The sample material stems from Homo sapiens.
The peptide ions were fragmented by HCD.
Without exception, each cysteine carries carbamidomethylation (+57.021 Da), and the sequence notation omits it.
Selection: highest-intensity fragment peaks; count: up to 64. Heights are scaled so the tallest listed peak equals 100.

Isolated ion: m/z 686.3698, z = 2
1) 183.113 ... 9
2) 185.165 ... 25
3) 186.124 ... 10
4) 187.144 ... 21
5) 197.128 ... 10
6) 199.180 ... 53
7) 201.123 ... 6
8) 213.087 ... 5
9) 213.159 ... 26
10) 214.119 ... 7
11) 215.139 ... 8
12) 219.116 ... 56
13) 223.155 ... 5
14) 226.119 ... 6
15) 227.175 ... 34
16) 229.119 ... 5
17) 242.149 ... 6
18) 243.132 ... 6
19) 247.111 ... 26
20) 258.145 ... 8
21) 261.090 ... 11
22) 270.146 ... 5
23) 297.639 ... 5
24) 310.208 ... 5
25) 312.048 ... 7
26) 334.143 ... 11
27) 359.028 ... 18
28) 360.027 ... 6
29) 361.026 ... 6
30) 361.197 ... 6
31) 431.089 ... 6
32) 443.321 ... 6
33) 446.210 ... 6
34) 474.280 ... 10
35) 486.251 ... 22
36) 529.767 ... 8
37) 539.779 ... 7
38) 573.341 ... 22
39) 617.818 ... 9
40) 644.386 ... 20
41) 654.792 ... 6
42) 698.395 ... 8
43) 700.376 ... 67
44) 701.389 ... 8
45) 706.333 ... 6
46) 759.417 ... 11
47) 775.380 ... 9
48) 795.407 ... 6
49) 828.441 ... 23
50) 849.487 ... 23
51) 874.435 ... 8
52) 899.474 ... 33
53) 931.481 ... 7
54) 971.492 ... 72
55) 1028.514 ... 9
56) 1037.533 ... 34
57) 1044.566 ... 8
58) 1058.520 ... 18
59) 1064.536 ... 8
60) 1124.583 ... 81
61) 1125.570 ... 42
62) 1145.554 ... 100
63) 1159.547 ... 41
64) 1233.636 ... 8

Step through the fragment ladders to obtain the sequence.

A neutral mass of 1370.725 Da follows from the precursor at m/z 686.3698 with charge 2+.

Start at 19.018 (water plus a proton) and follow the y series from the C-terminus:
y2 361.197: +342.179 = tentatively R + W, order unknown
y3 474.280: +113.083 = L/I
y4 573.341: +99.061 = V
y5 644.386: +71.045 = A
y6 759.417: +115.031 = D
y7 874.435: +115.018 = D
y8 971.492: +97.057 = P
y9 1058.520: +87.028 = S
y10 1145.554: +87.034 = S
Delta mass, final y ion to intact peptide (MH+): 226.18 = tentatively L/I + L/I

Reading, N- to C-terminus: <gap 226.18>SSPDDAVL<gap 342.179> (unresolved stretches are given as masses). Each L may be isoleucine.

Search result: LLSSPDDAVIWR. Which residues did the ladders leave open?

226.18 Da is LL, whose residues add up to 226.168.
342.179 Da is WR, whose residues add up to 342.180.
Its calculated mass is 1370.719 Da, and the precursor gives 1370.725.

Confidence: very high
Ions assigned:
m/z 199.180: a2
m/z 227.175: b2
m/z 361.197: y2
m/z 474.280: y3
m/z 486.251: y8++
m/z 529.767: y9++
m/z 573.341: y4
m/z 644.386: y5
m/z 759.417: y6
m/z 874.435: y7
m/z 971.492: y8
m/z 1058.520: y9
m/z 1145.554: y10